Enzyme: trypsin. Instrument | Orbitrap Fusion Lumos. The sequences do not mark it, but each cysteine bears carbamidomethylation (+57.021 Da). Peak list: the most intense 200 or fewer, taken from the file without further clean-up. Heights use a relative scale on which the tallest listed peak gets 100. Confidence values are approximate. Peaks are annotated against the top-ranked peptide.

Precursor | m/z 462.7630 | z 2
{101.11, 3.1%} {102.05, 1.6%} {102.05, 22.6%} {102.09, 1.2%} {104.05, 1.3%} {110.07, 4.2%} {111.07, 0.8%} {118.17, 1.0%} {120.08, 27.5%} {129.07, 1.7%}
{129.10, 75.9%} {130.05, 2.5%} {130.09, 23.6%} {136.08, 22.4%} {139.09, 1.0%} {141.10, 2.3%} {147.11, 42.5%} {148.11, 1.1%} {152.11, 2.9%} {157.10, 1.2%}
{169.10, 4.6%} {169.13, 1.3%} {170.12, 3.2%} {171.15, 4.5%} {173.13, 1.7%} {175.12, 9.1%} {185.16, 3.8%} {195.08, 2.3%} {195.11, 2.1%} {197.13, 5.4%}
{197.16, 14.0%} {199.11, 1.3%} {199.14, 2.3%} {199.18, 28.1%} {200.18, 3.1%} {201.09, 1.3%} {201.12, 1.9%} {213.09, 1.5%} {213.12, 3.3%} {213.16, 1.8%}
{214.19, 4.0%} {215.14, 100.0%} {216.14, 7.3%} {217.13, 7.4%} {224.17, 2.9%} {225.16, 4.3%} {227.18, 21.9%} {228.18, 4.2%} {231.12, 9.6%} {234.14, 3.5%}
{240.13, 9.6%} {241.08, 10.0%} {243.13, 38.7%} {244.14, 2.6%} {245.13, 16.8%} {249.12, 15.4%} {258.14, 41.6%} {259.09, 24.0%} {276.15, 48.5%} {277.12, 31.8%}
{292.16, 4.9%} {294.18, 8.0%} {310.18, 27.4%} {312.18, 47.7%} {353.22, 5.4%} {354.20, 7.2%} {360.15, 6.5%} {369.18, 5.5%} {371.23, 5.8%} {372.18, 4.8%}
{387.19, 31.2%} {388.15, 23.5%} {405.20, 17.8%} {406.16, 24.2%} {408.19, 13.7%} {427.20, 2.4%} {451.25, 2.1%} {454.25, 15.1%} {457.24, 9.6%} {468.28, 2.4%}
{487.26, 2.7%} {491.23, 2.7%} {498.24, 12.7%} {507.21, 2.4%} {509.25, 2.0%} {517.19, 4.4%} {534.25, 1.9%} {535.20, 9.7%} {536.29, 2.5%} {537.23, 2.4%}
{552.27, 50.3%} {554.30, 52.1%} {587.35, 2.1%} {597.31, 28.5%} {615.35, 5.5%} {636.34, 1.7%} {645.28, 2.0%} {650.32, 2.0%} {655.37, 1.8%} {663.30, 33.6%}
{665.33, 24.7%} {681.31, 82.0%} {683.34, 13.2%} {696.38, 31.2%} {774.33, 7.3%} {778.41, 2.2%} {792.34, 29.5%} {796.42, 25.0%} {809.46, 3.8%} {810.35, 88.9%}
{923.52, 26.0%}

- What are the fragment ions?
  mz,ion
101.11,a1+
102.05,imm(E)
120.08,imm(F)
129.10,y1-H2O+
130.09,y1-NH3+
136.08,imm(Y)
147.11,y1+
148.11,y1+ isotope
214.19,a2+
224.17,b2-H2O+
225.16,b2-NH3+
292.16,y2-H2O+
310.18,y2+
353.22,b3-H2O+
354.20,b3-NH3+
371.23,b3+
408.19,internal-PFY
451.25,b4-NH3+
454.25,prec-NH3++
457.24,y3+
468.28,b4+
536.29,y4-H2O+
537.23,internal-EPFY
554.30,y4+
615.35,b5+
665.33,y5-H2O+
683.34,y5+
778.41,b6+
796.42,y6+

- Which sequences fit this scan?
  KIEPFYK
Certainty: very high, 99%
Further peaks fit a co-eluting peptide: LEEFEEK (2+, m/z 462.22): b2+ 243.13, y2+ 276.15, b3+ 372.18, y3+ 405.20, y4+ 552.27, y5+ 681.31, y6+ 810.35